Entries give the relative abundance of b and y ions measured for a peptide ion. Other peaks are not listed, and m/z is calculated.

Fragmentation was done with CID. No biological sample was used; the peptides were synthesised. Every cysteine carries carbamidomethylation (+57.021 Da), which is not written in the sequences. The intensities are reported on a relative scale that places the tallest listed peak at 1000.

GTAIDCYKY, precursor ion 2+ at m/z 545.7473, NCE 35
[159.076,18](b2) [182.081,424](y1) [230.114,83](b3) [310.176,176](y2) [317.139,2](y4++) [343.198,310](b4)
[374.652,10](y5++) [431.194,40](y6++) [455.210,234](b8++) [458.225,133](b5) [466.713,273](y7++) [473.239,82](y3)
[517.237,100](y8++) [618.255,63](b6) [633.270,216](y4) [748.297,944](y5) [781.319,324](b7) [861.381,351](y6)
[909.413,1000](b8) [932.418,308](y7) [1033.466,1](y8)

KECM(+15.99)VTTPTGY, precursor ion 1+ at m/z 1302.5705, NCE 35
[418.175,9](b3) [437.203,47](y4) [538.251,32](y5) [565.211,25](b4) [639.298,24](y6) [664.279,175](b5)
[738.367,42](y7) [765.327,132](b6) [866.375,1000](b7) [885.402,19](y8) [963.427,32](b8) [1045.433,35](y9)
[1064.475,182](b9) [1121.497,203](b10) [1174.475,33](y10)

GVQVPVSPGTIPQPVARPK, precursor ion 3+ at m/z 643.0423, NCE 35
[244.166,1](y2) [285.156,117](b3) [334.216,1](y6++) [384.224,98](b4) [400.267,2](y3) [446.772,7](y8++)
[471.304,1](y4) [481.277,3](b5) [503.314,1](y9++) [580.345,3](b6) [582.348,1](y11++) [630.875,25](y12++)
[667.377,4](b7) [667.425,4](y6) [674.391,14](y13++) [723.925,14](y14++) [764.430,3](b8) [772.451,1000](y15++)
[795.484,1](y7) [821.986,181](y16++) [842.481,2](b17++) [886.015,40](y17++) [891.007,1](b18++) [892.536,4](y8)
[922.499,1](b10) [935.549,1](y18++) [1005.620,1](y9) [1035.583,1](b11) [1106.668,1](y10) [1260.695,1](b13)
[1260.742,1](y12) [1347.774,1](y13) [1543.896,1](y15)

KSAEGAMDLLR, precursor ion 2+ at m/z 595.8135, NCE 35
[175.119,41](y1) [216.134,30](b2) [237.121,2](b5++) [287.171,18](b3) [288.203,32](y2) [324.181,1](y5++)
[338.160,3](b7++) [359.699,2](y6++) [388.210,13](y7++) [395.674,4](b8++) [401.287,490](y3) [416.214,70](b4)
[452.731,11](y8++) [473.235,33](b5) [488.250,6](y9++) [508.758,27](b10++) [516.314,101](y4) [531.766,13](y10++)
[544.273,51](b6) [647.354,141](y5) [675.313,51](b7) [718.392,124](y6) [775.413,641](y7) [790.340,414](b8)
[903.424,44](b9) [904.456,252](y8) [975.493,421](y9) [1016.508,83](b10) [1062.525,1000](y10)

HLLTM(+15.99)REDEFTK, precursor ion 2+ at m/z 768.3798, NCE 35
[248.160,89](y2) [251.150,361](b2) [364.234,91](b3) [384.674,26](y6++) [384.713,26](b6++) [395.229,355](y3)
[449.234,5](b7++) [465.282,24](b4) [524.271,776](y4) [536.242,2](y8++) [571.269,124](b9++) [639.298,167](y5)
[643.308,131](y10++) [644.803,400](b10++) [695.327,950](b11++) [699.850,301](y11++) [768.341,3](y6) [768.419,3](b6)
[897.461,78](b7) [924.442,57](y7) [1012.488,1000](b8) [1071.478,27](y8) [1141.531,382](b9) [1172.525,210](y9)
[1285.609,404](y10) [1288.599,297](b10) [1389.647,120](b11) [1398.693,76](y11)

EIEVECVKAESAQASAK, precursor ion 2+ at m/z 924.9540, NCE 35
[305.182,68](y3) [372.177,70](b3) [376.219,91](y4) [396.198,3](y8++) [431.717,2](y9++) [471.245,49](b4)
[494.244,2](b8++) [495.764,16](y10++) [504.278,63](y5) [545.299,6](y11++) [575.315,82](y6) [594.284,8](b10++)
[600.288,54](b5) [625.314,125](y12++) [662.347,363](y7) [673.319,9](b12++) [689.835,168](y13++) [737.348,17](b13++)
[739.369,577](y14++) [760.318,81](b6) [791.389,361](y8) [803.891,386](y15++) [816.383,30](b15++) [851.901,16](b16++)
[859.387,159](b7) [860.433,144](y16++) [862.427,1000](y9) [987.482,31](b8) [990.521,900](y10) [1058.519,145](b9)
[1089.590,325](y11) [1187.561,186](b10) [1249.620,464](y12) [1274.593,33](b11) [1345.630,45](b12) [1378.663,375](y13)
[1473.689,50](b13) [1477.732,78](y14) [1544.726,56](b14) [1606.774,31](y15) [1631.758,30](b15) [1702.795,45](b16)
[1719.858,2](y16)

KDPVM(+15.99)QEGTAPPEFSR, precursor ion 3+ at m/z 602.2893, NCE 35
[171.095,2](b3++) [175.119,4](y1) [244.129,17](b2) [262.151,10](y2) [269.635,3](y4++) [294.147,8](b5++)
[318.161,29](y5++) [341.182,11](b3) [358.176,6](b6++) [366.687,882](y6++) [402.206,70](y7++) [409.219,15](y3)
[422.697,36](b7++) [440.250,32](b4) [451.208,20](b8++) [452.730,7](y8++) [481.241,24](y9++) [501.732,91](b9++)
[537.250,751](b10++) [538.262,62](y4) [585.777,91](b11++) [587.286,48](b5) [609.791,3](y11++) [634.303,148](b12++)
[635.315,223](y5) [683.309,10](y12++) [715.344,32](b6) [732.367,1000](y6) [772.359,72](b14++) [781.369,14](y14++)
[803.405,63](y7) [815.875,12](b15++) [838.883,10](y15++) [844.387,21](b7) [901.408,13](b8) [904.452,14](y8)
[961.474,21](y9) [1002.456,32](b9) [1073.493,198](b10) [1090.516,1](y10) [1396.641,1](b13)

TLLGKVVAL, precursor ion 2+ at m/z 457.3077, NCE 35
[132.102,15](y1) [203.139,68](y2) [215.139,424](b2) [257.173,1](b5++) [265.189,1](y5++) [302.207,10](y3)
[306.708,1](b6++) [328.223,115](b3) [350.242,49](y7++) [356.242,2](b7++) [385.245,12](b4) [391.760,67](b8++)
[401.276,12](y4) [406.784,12](y8++) [513.340,15](b5) [529.371,15](y5) [586.392,246](y6) [612.408,23](b6)
[699.476,1000](y7) [711.476,146](b7) [782.513,158](b8) [812.560,2](y8)

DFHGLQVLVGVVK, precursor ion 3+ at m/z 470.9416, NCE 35
[147.113,11](y1) [173.128,1](y3++) [200.584,1](b3++) [229.095,12](b4++) [246.181,24](y2) [251.173,67](y5++)
[263.103,5](b2) [285.637,10](b5++) [307.715,181](y6++) [345.250,41](y3) [349.666,206](b6++) [357.250,152](y7++)
[399.201,446](b7++) [400.162,188](b3) [402.271,622](y4) [421.279,34](y8++) [455.743,616](b8++) [477.821,3](y9++)
[501.340,1000](y5) [505.277,260](b9++) [533.788,39](b10++) [570.267,53](b5) [574.861,24](y11++) [583.322,39](b11++)
[614.424,628](y6) [632.856,67](b12++) [648.395,3](y12++) [698.326,224](b6) [713.492,330](y7) [797.394,319](b7)
[841.551,2](y8) [910.478,93](b8) [954.635,1](y9) [1009.547,1](b9) [1011.656,1](y10) [1066.568,5](b10)
[1165.636,2](b11)

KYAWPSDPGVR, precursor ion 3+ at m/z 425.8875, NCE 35
[166.108,11](y3++) [175.119,124](y1) [182.105,4](b3++) [214.634,1000](y4++) [272.148,182](y5++) [274.187,79](y2)
[275.145,113](b4++) [292.166,53](b2) [315.664,61](y6++) [323.671,222](b5++) [331.209,195](y3) [363.203,270](b3)
[364.190,336](y7++) [367.187,612](b6++) [424.701,1](b7++) [428.262,297](y4) [457.230,67](y8++) [473.227,29](b8++)
[492.749,49](y9++) [543.289,473](y5) [549.282,766](b4) [551.272,73](b10++) [574.280,110](y10++) [630.321,184](y6)
[646.335,31](b5) [727.373,21](y7) [733.367,93](b6) [848.394,344](b7) [984.490,2](y9)

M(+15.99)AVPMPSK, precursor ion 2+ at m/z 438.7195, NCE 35
[147.113,56](y1) [219.080,208](b2) [234.145,9](y2) [280.149,37](y5++) [318.148,617](b3) [331.198,318](y3)
[365.202,16](y7++) [415.201,50](b4) [462.238,15](y4) [546.241,60](b5) [559.291,1000](y5) [643.294,21](b6)
[658.359,171](y6) [729.396,134](y7) [730.326,100](b7)